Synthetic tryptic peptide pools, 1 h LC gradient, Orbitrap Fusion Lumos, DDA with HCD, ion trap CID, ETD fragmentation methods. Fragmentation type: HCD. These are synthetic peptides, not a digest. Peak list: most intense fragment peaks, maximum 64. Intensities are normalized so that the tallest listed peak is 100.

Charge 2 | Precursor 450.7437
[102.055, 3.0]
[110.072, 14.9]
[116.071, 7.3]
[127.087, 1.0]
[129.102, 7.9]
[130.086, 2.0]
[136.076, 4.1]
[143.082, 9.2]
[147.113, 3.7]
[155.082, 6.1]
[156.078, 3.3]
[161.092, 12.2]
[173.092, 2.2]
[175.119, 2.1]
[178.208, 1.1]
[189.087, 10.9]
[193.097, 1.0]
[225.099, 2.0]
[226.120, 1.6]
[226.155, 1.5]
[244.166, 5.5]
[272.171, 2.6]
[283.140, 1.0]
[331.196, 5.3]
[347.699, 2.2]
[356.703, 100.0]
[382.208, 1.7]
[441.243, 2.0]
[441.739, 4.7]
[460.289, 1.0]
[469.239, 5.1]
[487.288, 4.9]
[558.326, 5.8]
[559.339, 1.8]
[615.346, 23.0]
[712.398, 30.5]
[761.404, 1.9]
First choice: STPGAGVSPK
P(correct): 99%
Elemental formula: C38H65N11O14
Calculated monoisotopic mass: 899.4712 Da
Mass error: +1.8 ppm
Precursor neutral mass: 899.473 Da
Peptide ends: one end was not made by the enzyme
Explained peaks: 356.703 y8++ | 712.398 y8 | 615.346 y7 | 161.092 a2 | 189.087 b2 | 129.102 y1-H2O | 155.082 int PG | 558.326 y6 | 244.166 y2 | 331.196 y3 | 469.239 int PGAGVS | 487.288 y5 | 441.739 prec-H2O++ | 147.113 y1 | 347.699 y8-H2O++ | 130.086 y1-NH3 | 559.339 y6 M+1 | 382.208 int PGAGV | 226.120 int PGA | 226.155 y2-H2O | 127.087 int PG-CO | 283.140 int PGAG